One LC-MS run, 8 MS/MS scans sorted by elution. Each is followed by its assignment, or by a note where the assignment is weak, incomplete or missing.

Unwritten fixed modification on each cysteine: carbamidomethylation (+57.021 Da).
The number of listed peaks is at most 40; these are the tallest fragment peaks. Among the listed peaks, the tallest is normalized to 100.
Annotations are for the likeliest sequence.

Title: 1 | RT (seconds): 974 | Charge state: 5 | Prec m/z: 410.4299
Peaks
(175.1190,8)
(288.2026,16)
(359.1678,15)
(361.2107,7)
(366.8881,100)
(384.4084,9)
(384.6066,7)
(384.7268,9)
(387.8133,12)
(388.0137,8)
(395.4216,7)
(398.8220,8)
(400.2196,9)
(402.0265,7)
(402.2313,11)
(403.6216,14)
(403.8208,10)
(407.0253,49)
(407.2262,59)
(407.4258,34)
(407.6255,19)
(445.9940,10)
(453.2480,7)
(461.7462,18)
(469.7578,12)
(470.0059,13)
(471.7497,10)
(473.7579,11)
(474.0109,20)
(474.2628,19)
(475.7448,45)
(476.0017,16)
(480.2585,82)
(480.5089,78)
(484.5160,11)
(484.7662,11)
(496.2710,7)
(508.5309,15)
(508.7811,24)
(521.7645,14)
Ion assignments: 175.1190: y1, 288.2026: y2, 366.8881: y8+++, 387.8133: y14^5, 388.0137: y14^5 isotope, 400.2196: y3-NH3, 407.0253: prec-NH3^5, 407.2262: b9+++, 475.7448: b7++
Leading candidate: IHREREELRRQQELR (confidence 90%)
Elemental formula: C84H146N34O26; Precursor error: -0.8 ppm

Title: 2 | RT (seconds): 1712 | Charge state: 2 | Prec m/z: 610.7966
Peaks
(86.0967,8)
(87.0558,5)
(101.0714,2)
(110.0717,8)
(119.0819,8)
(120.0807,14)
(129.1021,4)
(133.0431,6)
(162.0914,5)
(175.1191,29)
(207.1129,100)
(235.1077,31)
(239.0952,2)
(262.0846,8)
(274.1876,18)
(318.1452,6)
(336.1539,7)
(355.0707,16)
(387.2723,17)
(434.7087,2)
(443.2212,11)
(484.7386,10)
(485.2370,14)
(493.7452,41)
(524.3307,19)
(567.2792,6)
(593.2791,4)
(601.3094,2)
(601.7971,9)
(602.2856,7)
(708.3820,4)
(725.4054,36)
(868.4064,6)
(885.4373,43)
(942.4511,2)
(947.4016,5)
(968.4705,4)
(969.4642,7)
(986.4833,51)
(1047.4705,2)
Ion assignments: 86.0967: imm L/I, 87.0558: imm N, 110.0717: imm H, 120.0807: imm F, 133.0431: imm C(cam), 175.1191: y1, 207.1129: a2, 235.1077: b2, 262.0846: TC internal, 274.1876: y2, 318.1452: b3-H2O, 336.1539: b3, 387.2723: y3, 434.7087: y7-NH3++, 443.2212: y7++, 484.7386: y8-H2O++, 485.2370: y8-NH3++, 493.7452: y8++, 524.3307: y4, 567.2792: y9++, 602.2856: prec-NH3++, 708.3820: y6-NH3, 725.4054: y6, 868.4064: y7-NH3, 885.4373: y7, 947.4016: b8, 968.4705: y8-H2O, 969.4642: y8-NH3, 986.4833: y8
Leading candidate: SFTCNSHLVR (confidence 99%)
Elemental formula: C51H81N17O16S; Precursor error: +1.5 ppm

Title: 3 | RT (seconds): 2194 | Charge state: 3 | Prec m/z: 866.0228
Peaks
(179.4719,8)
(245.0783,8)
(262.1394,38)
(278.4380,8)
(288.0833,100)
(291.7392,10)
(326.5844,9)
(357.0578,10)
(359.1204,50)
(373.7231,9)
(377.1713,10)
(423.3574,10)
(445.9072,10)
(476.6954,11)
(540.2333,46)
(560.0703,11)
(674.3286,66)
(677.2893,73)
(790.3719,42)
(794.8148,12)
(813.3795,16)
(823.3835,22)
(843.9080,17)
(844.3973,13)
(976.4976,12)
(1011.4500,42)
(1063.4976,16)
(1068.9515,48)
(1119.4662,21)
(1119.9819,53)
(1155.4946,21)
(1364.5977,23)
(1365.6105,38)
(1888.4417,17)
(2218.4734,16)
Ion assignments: 245.0783: ED internal, 262.1394: y2, 288.0833: b2, 359.1204: b3, 377.1713: y3, 540.2333: y4, 677.2893: y5, 790.3719: y6, 1011.4500: y19++, 1063.4976: y9, 1068.9515: y20++, 1119.4662: y21++, 1364.5977: y12, 1365.6105: y12 isotope
Leading candidate: (+43.01)-DEATDGGGDNKEGEDSSVIHYDDK (confidence 90%)
Elemental formula: C103H154N30O49; Precursor error: -0.6 ppm

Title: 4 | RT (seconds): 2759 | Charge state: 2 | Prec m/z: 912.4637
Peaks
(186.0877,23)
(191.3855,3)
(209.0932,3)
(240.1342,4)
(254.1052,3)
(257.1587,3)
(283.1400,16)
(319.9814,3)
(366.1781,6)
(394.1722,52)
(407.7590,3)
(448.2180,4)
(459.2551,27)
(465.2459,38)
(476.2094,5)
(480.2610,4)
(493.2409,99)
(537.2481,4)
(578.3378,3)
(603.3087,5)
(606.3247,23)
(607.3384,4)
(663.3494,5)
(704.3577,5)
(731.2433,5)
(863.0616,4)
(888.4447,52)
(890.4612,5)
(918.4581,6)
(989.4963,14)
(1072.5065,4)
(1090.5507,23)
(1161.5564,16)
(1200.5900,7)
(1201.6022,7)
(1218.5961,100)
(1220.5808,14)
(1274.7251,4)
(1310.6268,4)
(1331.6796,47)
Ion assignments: 186.0877: GQ internal, 209.0932: b2, 283.1400: PGQ internal, 366.1781: a4, 394.1722: b4, 459.2551: y4, 465.2459: a5, 476.2094: b5-NH3, 493.2409: b5, 603.3087: y6, 606.3247: b6, 663.3494: b7, 704.3577: y7, 888.4447: y9, 918.4581: b10-H2O, 989.4963: y10, 1090.5507: y11, 1200.5900: y13-H2O, 1201.6022: y13-H2O isotope, 1218.5961: y13, 1331.6796: y14
Leading candidate: (-17.03)-QPGQVIGATTPSTGSPTNK (confidence 99%)
Elemental formula: C77H126N22O29; Precursor error: +3.7 ppm

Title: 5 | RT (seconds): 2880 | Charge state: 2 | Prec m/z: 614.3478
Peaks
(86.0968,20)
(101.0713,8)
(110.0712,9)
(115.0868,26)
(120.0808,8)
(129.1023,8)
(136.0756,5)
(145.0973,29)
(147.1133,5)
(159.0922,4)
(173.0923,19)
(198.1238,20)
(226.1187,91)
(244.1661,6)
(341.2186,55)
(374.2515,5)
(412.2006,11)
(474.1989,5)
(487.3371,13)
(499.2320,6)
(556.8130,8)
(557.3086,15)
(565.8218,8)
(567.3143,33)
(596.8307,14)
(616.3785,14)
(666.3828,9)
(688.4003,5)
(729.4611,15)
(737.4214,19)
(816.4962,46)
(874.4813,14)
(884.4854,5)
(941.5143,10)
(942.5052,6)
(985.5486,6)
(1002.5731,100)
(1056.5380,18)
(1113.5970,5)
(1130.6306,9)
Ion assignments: 86.0968: imm L/I, 101.0713: imm Q, 129.1023: y1-H2O, 147.1133: y1, 159.0922: imm W, 198.1238: a2, 226.1187: b2, 374.2515: y3, 412.2006: b3, 487.3371: y4, 499.2320: b4, 556.8130: y9-H2O++, 557.3086: y9-NH3++, 565.8218: y9++, 616.3785: y5, 729.4611: y6, 816.4962: y7, 985.5486: y8-NH3, 1002.5731: y8, 1113.5970: y9-NH3, 1130.6306: y9
Leading candidate: PQWSLELARK (confidence 99%)
Elemental formula: C56H90N16O15; Precursor error: +3.2 ppm

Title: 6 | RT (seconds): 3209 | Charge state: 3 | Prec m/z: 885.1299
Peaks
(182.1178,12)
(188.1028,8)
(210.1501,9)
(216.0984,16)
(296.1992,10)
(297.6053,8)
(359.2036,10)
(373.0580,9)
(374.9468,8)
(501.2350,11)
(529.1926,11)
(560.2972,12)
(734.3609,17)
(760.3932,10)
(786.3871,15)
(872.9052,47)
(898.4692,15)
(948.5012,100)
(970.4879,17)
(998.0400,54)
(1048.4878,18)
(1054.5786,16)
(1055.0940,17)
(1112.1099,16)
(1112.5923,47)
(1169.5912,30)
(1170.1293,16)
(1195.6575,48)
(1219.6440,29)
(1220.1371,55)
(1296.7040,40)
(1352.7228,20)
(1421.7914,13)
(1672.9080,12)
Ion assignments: 188.1028: a2, 216.0984: b2, 359.2036: y3, 529.1926: b5-NH3, 948.5012: y17++, 998.0400: y18++, 1054.5786: y19++, 1195.6575: y10, 1219.6440: y22++, 1220.1371: y22++ isotope, 1296.7040: y11
Leading candidate: NTTNDLVTAEAQVTPKPWEAKPSR (confidence 90%)
Elemental formula: C115H185N33O39; Precursor error: +6.5 ppm

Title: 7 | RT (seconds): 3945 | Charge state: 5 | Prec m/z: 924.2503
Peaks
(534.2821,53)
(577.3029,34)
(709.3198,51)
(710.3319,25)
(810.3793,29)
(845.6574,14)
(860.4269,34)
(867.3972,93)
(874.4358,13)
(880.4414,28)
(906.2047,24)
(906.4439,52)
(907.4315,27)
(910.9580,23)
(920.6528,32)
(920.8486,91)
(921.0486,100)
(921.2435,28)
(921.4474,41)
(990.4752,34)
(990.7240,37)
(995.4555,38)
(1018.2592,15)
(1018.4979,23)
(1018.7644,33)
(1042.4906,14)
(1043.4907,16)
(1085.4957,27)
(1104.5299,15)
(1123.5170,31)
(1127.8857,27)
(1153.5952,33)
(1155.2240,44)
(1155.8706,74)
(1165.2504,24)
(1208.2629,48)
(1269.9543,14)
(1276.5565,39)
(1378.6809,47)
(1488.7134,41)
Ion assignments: 577.3029: b10++, 709.3198: y6, 810.3793: y7, 867.3972: y8, 920.6528: prec-NH3^5, 920.8486: prec-NH3^5 isotope, 921.0486: prec-NH3^5 2nd isotope, 921.2435: prec-NH3^5 3rd isotope, 995.4555: y9, 1042.4906: y27+++, 1153.5952: b10, 1155.2240: y30+++
Leading candidate: GFENVIHDKLPLQESEEEEREERSGLQLSLEQGTGENSFR at M+1 (confidence 60%); else other (confidence 40%)

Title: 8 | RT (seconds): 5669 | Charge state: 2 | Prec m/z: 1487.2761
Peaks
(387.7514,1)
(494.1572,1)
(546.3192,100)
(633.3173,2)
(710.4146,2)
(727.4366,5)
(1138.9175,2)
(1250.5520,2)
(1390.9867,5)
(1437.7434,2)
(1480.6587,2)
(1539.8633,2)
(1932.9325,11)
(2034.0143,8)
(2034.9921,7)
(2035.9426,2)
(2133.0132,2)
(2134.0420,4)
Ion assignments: 633.3173: y6, 710.4146: b7-NH3, 727.4366: b7, 1250.5520: y12, 1480.6587: y14, 1932.9325: y18, 2133.0132: y20
Leading candidate: VLSTLNVLVTPELLETGVECTASNDLGK at M+1 (confidence 55%); else VLSTLN(+0.98)VLVTPELLETGVECTASNDLGK (confidence 5%); else other (confidence 40%)
The extra dalton could be deamidation or an isotope peak.

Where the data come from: Organism of origin: Homo sapiens. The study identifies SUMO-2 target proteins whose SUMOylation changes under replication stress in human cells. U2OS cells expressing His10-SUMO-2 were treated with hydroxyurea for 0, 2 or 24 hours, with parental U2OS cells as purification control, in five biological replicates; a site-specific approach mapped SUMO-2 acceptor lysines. Sample conditions: strain: U2OS; treatment: hydroxyurea; time: 24 h; extract: His10-SUMO-2 conjugate purification (denaturing). The protein sample was treated with trypsin for digestion. Fragmentation used: HCD.